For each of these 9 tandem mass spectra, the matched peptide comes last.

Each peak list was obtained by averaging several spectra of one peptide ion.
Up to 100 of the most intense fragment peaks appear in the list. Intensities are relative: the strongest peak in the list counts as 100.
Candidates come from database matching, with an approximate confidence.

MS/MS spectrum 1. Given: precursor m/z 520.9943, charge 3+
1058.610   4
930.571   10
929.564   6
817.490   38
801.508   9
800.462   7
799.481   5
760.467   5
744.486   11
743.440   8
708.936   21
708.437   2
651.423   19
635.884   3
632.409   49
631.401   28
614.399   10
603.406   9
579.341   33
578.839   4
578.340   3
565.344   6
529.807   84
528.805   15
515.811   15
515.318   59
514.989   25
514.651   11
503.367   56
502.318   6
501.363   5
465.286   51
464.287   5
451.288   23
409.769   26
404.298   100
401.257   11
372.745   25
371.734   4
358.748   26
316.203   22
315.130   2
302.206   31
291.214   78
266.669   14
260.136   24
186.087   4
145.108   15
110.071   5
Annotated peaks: 291.21 -> y1 +K[+144.1021] | 404.30 -> y2 +I | 503.37 -> y3 +V | 632.41 -> y4 +E | 760.47 -> y5 +Q | 817.49 -> y6 +G | 930.57 -> y7 +I | 515.32 -> y8++ +V | 651.42 -> y9++ +K[+144.1021] | 260.14 -> b1 +[+144.1021]-D | 266.67 -> b2++ +K[+144.1021] | 631.40 -> b3 +V | 316.20 -> b3++ | 744.49 -> b4 +I | 372.75 -> b4++ | 801.51 -> b5 +G | 401.26 -> b5++ | 929.56 -> b6 +Q | 465.29 -> b6++ | 1058.61 -> b7 +E | 529.81 -> b7++ | 579.34 -> b8++ +V | 635.88 -> b9++ +I | 614.40 -> y4-H2O | 743.44 -> y5-NH3 | 371.73 -> y5-H2O++ | 799.48 -> y6-H2O | 800.46 -> y6-NH3 | 603.41 -> a3 | 514.99 -> parent-H2O+++ | 186.09 -> internal GQ | 315.13 -> internal GQE | 145.11 -> whole tag
Call: [+144.1021]-DK[+144.1021]VIGQEVIK[+144.1021], probability 99%
Mods: an iTRAQ 4-plex tag on the N-terminus, an iTRAQ 4-plex tag on K2 and an iTRAQ 4-plex tag on K10
Calculated monoisotopic mass: 1559.9612 Da

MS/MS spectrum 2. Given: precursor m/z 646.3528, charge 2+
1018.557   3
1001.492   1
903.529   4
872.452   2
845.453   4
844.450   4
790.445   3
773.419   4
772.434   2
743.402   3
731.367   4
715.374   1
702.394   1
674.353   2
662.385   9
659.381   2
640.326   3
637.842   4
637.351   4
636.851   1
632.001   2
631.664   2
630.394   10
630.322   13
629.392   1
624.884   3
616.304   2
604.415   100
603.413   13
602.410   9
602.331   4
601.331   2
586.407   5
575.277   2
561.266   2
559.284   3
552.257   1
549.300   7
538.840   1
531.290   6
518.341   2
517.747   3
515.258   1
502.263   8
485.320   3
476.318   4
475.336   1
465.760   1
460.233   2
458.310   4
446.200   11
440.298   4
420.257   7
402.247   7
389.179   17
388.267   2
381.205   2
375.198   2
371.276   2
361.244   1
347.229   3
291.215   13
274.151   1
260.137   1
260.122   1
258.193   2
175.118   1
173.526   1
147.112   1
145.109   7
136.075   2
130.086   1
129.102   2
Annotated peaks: 291.22 -> y1 +K[+144.1021] | 420.26 -> y2 +E | 549.30 -> y3 +E | 662.39 -> y4 +I | 790.45 -> y5 +Q | 903.53 -> y6 +I | 1018.56 -> y7 +D | 274.15 -> b1 +[+144.1021]-E | 389.18 -> b2 +D | 502.26 -> b3 +I | 630.32 -> b4 +Q | 743.40 -> b5 +I | 872.45 -> b6 +E | 1001.49 -> b7 +E | 402.25 -> y2-H2O | 531.29 -> y3-H2O | 772.43 -> y5-H2O | 773.42 -> y5-NH3 | 602.33 -> a4 | 844.45 -> a6 | 637.35 -> parent-H2O++ | 637.84 -> parent-NH3++ | 145.11 -> whole tag | 845.45 -> a6 isotope
Call: [+144.1021]-EDIQIEEK[+144.1021], probability 99%
Mods: an iTRAQ 4-plex tag on the N-terminus and an iTRAQ 4-plex tag on K8
Calculated monoisotopic mass: 1290.6911 Da

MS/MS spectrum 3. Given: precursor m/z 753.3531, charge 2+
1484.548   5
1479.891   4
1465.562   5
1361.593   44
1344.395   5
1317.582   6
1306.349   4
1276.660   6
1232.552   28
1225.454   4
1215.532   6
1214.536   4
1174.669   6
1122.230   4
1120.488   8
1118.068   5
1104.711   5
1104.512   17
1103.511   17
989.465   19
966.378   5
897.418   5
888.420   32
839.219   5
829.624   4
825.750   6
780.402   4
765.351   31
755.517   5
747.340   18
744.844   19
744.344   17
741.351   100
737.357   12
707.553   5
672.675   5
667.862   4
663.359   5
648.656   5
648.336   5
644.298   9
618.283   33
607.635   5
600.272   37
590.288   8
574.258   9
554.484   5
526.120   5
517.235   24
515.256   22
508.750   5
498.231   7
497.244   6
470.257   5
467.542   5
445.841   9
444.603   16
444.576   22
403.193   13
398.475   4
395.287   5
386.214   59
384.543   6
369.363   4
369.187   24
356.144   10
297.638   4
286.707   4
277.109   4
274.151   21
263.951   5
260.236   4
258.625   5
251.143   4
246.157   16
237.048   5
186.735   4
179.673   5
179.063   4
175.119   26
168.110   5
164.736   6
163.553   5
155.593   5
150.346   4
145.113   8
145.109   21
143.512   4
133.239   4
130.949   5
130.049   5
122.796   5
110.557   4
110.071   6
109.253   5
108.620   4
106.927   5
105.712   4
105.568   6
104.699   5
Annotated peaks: 175.12 -> y1 +R | 386.21 -> y3 +PN | 515.26 -> y4 +E | 644.30 -> y5 +E | 741.35 -> y6 +P | 888.42 -> y7 +F | 989.47 -> y8 +T | 1103.51 -> y9 +N | 1232.55 -> y10 +E | 274.15 -> b1 +[+144.1021]-E | 403.19 -> b2 +E | 517.24 -> b3 +N | 618.28 -> b4 +T | 765.35 -> b5 +F | 1120.49 -> b8 +PEE | 369.19 -> y3-NH3 | 497.24 -> y4-H2O | 498.23 -> y4-NH3 | 1214.54 -> y10-H2O | 1215.53 -> y10-NH3 | 600.27 -> b4-H2O | 747.34 -> b5-H2O | 246.16 -> a1 | 590.29 -> a4 | 737.36 -> a5 | 744.34 -> parent-H2O++ | 744.84 -> parent-NH3++ | 356.14 -> internal PEE | 145.11 -> whole tag | 1104.51 -> y9 isotope
Call: [+144.1021]-EENTFPEEPNR, probability 99%
Mods: an iTRAQ 4-plex tag on the N-terminus
Calculated monoisotopic mass: 1504.6916 Da

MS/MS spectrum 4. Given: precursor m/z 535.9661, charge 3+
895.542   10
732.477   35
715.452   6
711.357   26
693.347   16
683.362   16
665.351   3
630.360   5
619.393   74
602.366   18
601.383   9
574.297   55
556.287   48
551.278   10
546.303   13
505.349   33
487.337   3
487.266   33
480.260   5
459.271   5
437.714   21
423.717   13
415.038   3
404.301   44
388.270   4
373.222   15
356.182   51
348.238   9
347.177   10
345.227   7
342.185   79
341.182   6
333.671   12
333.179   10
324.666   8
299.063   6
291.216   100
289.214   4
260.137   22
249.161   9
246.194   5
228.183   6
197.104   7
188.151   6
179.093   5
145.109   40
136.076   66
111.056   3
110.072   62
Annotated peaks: 291.22 -> y1 +K[+144.1021] | 404.30 -> y2 +I | 505.35 -> y3 +T | 619.39 -> y4 +N | 732.48 -> y5 +I | 895.54 -> y6 +Y | 260.14 -> b1 +[+144.1021]-D | 373.22 -> b2 +I | 487.27 -> b3 +N | 574.30 -> b4 +S | 711.36 -> b5 +H | 356.18 -> b5++ | 437.71 -> b6++ +Y | 551.28 -> b8++ +IN | 487.34 -> y3-H2O | 601.38 -> y4-H2O | 602.37 -> y4-NH3 | 715.45 -> y5-NH3 | 556.29 -> b4-H2O | 693.35 -> b5-H2O | 347.18 -> b5-H2O++ | 345.23 -> a2 | 459.27 -> a3 | 546.30 -> a4 | 683.36 -> a5 | 110.07 -> imm(H) | 136.08 -> imm(Y) | 145.11 -> whole tag
Call: [+144.1021]-DINSHYINTIK[+144.1021], probability 99%
Mods: an iTRAQ 4-plex tag on the N-terminus and an iTRAQ 4-plex tag on K11
Calculated monoisotopic mass: 1604.8766 Da

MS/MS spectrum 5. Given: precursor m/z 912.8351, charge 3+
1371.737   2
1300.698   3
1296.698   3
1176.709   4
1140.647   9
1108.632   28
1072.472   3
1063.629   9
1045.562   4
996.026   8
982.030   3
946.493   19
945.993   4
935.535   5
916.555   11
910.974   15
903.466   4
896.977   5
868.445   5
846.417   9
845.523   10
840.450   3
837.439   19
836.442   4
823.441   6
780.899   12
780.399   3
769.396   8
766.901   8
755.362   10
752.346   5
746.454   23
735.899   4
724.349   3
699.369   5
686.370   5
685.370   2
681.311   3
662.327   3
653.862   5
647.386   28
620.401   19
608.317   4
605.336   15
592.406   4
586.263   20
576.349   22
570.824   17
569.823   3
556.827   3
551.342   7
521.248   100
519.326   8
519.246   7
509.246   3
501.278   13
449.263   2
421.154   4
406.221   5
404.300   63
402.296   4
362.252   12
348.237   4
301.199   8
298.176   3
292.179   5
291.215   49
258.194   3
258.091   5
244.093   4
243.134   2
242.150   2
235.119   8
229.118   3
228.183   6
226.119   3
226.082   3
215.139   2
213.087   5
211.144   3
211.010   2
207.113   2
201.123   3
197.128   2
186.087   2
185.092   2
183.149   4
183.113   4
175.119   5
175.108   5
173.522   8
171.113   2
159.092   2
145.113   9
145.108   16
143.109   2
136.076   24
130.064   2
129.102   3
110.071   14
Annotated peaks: 291.22 -> y1 +K[+144.1021] | 404.30 -> y2 +L | 519.33 -> y3 +D | 576.35 -> y4 +G | 647.39 -> y5 +A | 746.45 -> y6 +V | 845.52 -> y7 +V | 916.56 -> y8 +A | 1063.63 -> y9 +F | 1176.71 -> y10 +L | 1108.63 -> y17++ | 292.18 -> b1 +[+144.1021]-F | 406.22 -> b2 +N | 521.25 -> b3 +D | 755.36 -> b5 +PH | 868.45 -> b6 +L | 1140.65 -> b7 +K[+144.1021] | 570.82 -> b7++ | 699.37 -> b9++ +PC[+57.0215] | 780.90 -> b10++ +Y | 837.44 -> b11++ +L | 910.97 -> b12++ +F | 946.49 -> b13++ +A | 996.03 -> b14++ +V | 1045.56 -> b15++ +V | 840.45 -> a6 | 171.11 -> internal AV | 185.09 -> internal DP-CO | 201.12 -> internal DL-CO | 213.09 -> internal DP | 229.12 -> internal DL | 235.12 -> internal PH | 244.09 -> internal AGD | 258.09 -> internal PC[+57.0215] | 421.15 -> internal PC[+57.0215]Y | 620.40 -> internal PHLK[+144.1021] | 681.31 -> internal PC[+57.0215]YLF | 752.35 -> internal PC[+57.0215]YLFA | 110.07 -> imm(H) | 136.08 -> imm(Y) | 145.11 -> whole tag
Call: [+144.1021]-FNDPHLK[+144.1021]PC[+57.0215]YLFAVVAGDLK[+144.1021], probability 99%
Mods: an iTRAQ 4-plex tag on the N-terminus, an iTRAQ 4-plex tag on K7, carbamidomethylation on C9 and an iTRAQ 4-plex tag on K20
Calculated monoisotopic mass: 2735.4834 Da
Protein match: Aminopeptidase N (M1AAP, O96935)
Species: Plasmodium falciparum

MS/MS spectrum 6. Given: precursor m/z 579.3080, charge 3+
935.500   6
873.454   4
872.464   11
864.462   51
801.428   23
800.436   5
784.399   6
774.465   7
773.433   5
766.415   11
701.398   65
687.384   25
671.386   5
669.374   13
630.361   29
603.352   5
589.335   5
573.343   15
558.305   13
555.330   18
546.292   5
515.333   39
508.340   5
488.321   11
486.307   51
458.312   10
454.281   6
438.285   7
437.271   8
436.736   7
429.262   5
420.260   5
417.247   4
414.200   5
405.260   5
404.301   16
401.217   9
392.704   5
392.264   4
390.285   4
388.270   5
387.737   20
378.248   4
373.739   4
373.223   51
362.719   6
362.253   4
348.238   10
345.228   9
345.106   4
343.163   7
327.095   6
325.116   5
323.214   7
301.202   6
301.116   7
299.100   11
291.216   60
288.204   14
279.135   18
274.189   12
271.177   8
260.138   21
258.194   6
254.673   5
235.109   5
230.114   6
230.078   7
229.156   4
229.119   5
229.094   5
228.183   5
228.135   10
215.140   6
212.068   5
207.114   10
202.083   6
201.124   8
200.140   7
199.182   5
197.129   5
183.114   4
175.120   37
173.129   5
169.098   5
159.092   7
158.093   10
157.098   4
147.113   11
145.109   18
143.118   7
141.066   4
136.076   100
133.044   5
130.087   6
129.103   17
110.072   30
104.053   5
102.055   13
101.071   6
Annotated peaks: 175.12 -> y1 +R | 288.20 -> y2 +I | 515.33 -> y4 +NL | 630.36 -> y5 +D | 701.40 -> y6 +A | 864.46 -> y7 +Y | 935.50 -> y8 +A | 260.14 -> b1 +[+144.1021]-D | 373.22 -> b2 +I | 486.31 -> b3 +I | 573.34 -> b4 +S | 687.38 -> b5 +N | 801.43 -> b6 +N | 872.46 -> b7 +A | 158.09 -> y1-NH3 | 271.18 -> y2-NH3 | 555.33 -> b4-H2O | 669.37 -> b5-H2O | 784.40 -> b6-NH3 | 345.23 -> a2 | 458.31 -> a3 | 773.43 -> a6 | 173.13 -> internal IS-CO | 183.11 -> internal IS-H2O | 200.14 -> internal NL-CO | 201.12 -> internal IS | 202.08 -> internal SN | 207.11 -> internal AY-CO | 228.14 -> internal NL | 229.09 -> internal NN | 230.08 -> internal DN | 235.11 -> internal AY | 301.12 -> internal ADN | 343.16 -> internal DNL | 414.20 -> internal ADNL | 136.08 -> imm(Y) | 145.11 -> whole tag | 873.45 -> b7 isotope
Call: [+144.1021]-DIISNNAYADNLIR, probability 99%
Mods: an iTRAQ 4-plex tag on the N-terminus
Calculated monoisotopic mass: 1734.9022 Da

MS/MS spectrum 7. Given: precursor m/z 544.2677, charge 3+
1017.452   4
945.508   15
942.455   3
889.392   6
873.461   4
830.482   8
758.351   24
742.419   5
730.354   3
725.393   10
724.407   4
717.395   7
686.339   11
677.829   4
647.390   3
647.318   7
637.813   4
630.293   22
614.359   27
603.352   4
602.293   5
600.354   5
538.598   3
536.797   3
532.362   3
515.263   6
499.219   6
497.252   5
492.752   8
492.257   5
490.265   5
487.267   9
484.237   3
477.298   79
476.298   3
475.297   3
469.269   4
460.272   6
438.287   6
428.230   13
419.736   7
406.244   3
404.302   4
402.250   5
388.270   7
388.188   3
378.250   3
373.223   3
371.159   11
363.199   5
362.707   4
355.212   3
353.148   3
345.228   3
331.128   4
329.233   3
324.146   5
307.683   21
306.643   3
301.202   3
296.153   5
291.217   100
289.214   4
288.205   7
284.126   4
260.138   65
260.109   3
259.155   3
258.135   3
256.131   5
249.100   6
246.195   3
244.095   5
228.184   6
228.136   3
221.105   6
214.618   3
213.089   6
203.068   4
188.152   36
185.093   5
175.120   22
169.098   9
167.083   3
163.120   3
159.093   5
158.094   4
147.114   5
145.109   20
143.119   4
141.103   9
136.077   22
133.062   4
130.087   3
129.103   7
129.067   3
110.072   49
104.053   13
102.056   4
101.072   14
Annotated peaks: 291.22 -> y1 +K[+144.1021] | 477.30 -> y2 +W | 614.36 -> y3 +H | 307.68 -> y3++ | 742.42 -> y4 +Q | 873.46 -> y5 +M | 602.29 -> y8++ +SDQ | 637.81 -> y9++ +A | 686.34 -> y10++ +P | 260.14 -> b1 +[+144.1021]-D | 428.23 -> b3 +PA | 515.26 -> b4 +S | 630.29 -> b5 +D | 758.35 -> b6 +Q | 889.39 -> b7 +M | 1017.45 -> b8 +Q | 460.27 -> y2-NH3 | 724.41 -> y4-H2O | 725.39 -> y4-NH3 | 363.20 -> y4-NH3++ | 492.75 -> y6-NH3++ | 677.83 -> y10-NH3++ | 497.25 -> b4-H2O | 487.27 -> a4 | 730.35 -> a6 | 538.60 -> parent-NH3+++ | 141.10 -> internal PA-CO | 169.10 -> internal PA | 203.07 -> internal SD | 244.10 -> internal DQ | 256.13 -> internal PAS | 260.11 -> internal QM | 296.15 -> internal HW-CO | 324.15 -> internal HW | 331.13 -> internal SDQ | 371.16 -> internal PASD | 499.22 -> internal PASDQ | 101.07 -> imm(Q) | 104.05 -> imm(M) | 110.07 -> imm(H) | 159.09 -> imm(W) | 145.11 -> whole tag
Call: [+144.1021]-DPASDQMQHWK[+144.1021], probability 99%
Mods: an iTRAQ 4-plex tag on the N-terminus and an iTRAQ 4-plex tag on K11
Calculated monoisotopic mass: 1629.7813 Da

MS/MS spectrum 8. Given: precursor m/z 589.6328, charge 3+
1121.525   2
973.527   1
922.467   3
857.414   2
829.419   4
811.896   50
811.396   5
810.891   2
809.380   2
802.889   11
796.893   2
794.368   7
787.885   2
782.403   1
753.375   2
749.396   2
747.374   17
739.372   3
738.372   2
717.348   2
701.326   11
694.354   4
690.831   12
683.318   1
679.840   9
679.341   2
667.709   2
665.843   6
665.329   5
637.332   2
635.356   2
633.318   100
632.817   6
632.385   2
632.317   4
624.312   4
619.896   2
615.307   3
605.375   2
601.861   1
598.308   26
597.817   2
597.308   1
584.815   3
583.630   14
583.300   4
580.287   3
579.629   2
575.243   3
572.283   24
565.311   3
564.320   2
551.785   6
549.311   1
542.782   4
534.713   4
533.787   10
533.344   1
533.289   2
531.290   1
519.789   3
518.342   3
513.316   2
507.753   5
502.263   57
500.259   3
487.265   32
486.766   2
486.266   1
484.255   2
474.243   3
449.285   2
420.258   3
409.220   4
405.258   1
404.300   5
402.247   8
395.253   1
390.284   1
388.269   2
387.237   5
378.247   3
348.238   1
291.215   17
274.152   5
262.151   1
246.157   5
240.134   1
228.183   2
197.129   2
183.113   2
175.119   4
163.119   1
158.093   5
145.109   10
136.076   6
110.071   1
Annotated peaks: 175.12 -> y1 +R | 262.15 -> y2 +S | 409.22 -> y3 +F | 572.28 -> y4 +Y | 701.33 -> y5 +E | 973.53 -> y6 +K[+144.1021] | 487.27 -> y6++ | 551.79 -> y7++ +E | 633.32 -> y8++ +Y | 690.83 -> y9++ +D | 747.37 -> y10++ +I | 274.15 -> b1 +[+144.1021]-E | 387.24 -> b2 +I | 502.26 -> b3 +D | 665.33 -> b4 +Y | 794.37 -> b5 +E | 533.79 -> b6++ +K[+144.1021] | 598.31 -> b7++ +E | 679.84 -> b8++ +Y | 753.38 -> b9++ +F | 796.89 -> b10++ +S | 158.09 -> y1-NH3 | 683.32 -> y5-H2O | 542.78 -> y7-H2O++ | 624.31 -> y8-H2O++ | 738.37 -> y10-H2O++ | 484.26 -> b3-H2O | 787.89 -> b10-H2O++ | 246.16 -> a1 | 637.33 -> a4 | 583.63 -> parent-H2O+++ | 402.25 -> internal EK[+144.1021] | 531.29 -> internal EK[+144.1021]E | 565.31 -> internal YEK[+144.1021] | 694.35 -> internal YEK[+144.1021]E | 136.08 -> imm(Y) | 145.11 -> whole tag
Call: [+144.1021]-EIDYEK[+144.1021]EYFSR, probability 99%
Mods: an iTRAQ 4-plex tag on the N-terminus and an iTRAQ 4-plex tag on K6
Calculated monoisotopic mass: 1765.8767 Da

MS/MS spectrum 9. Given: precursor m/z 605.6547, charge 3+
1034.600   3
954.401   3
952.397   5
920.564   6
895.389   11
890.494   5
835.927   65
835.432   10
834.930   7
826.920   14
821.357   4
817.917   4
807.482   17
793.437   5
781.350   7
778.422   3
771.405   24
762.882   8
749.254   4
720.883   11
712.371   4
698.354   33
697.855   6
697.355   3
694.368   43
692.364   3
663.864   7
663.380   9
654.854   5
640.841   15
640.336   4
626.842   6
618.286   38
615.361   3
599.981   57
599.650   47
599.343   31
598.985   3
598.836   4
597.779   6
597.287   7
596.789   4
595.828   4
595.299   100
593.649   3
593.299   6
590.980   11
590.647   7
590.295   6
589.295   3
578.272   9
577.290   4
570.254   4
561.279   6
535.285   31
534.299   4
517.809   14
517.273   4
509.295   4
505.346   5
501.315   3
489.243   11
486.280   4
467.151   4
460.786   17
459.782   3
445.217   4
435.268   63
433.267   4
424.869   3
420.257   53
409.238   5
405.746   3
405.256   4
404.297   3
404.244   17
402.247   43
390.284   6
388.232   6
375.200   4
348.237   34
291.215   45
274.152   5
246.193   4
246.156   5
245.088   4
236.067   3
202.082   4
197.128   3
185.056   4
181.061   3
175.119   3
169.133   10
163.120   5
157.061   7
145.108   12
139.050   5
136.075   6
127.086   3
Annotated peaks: 291.22 -> y1 +K[+144.1021] | 420.26 -> y2 +E | 535.29 -> y3 +D | 807.48 -> y4 +K[+144.1021] | 404.24 -> y4++ | 920.56 -> y5 +I | 460.79 -> y5++ | 1034.60 -> y6 +N | 517.81 -> y6++ | 599.34 -> y7++ +Y | 663.86 -> y8++ +E | 720.88 -> y9++ +N | 771.41 -> y10++ +T | 274.15 -> b1 +[+144.1021]-E | 375.20 -> b2 +T | 489.24 -> b3 +N | 618.29 -> b4 +E | 781.35 -> b5 +Y | 895.39 -> b6 +N | 640.84 -> b8++ +IK[+144.1021] | 698.35 -> b9++ +D | 762.88 -> b10++ +E | 402.25 -> y2-H2O | 517.27 -> y3-H2O | 509.30 -> y6-NH3++ | 654.85 -> y8-H2O++ | 712.37 -> y9-NH3++ | 246.16 -> a1 | 590.30 -> a4 | 599.65 -> parent-H2O+++ | 599.98 -> parent-NH3+++ | 388.23 -> internal K[+144.1021]D | 501.32 -> internal IK[+144.1021]D | 615.36 -> internal NIK[+144.1021]D | 136.08 -> imm(Y) | 145.11 -> whole tag
Call: [+144.1021]-ETNEYNIK[+144.1021]DEK[+144.1021], probability 99%
Mods: an iTRAQ 4-plex tag on the N-terminus, an iTRAQ 4-plex tag on K8 and an iTRAQ 4-plex tag on K11
Calculated monoisotopic mass: 1813.9423 Da

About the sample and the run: The sample derives from Plasmodium falciparum. Fragmentation type: HCD.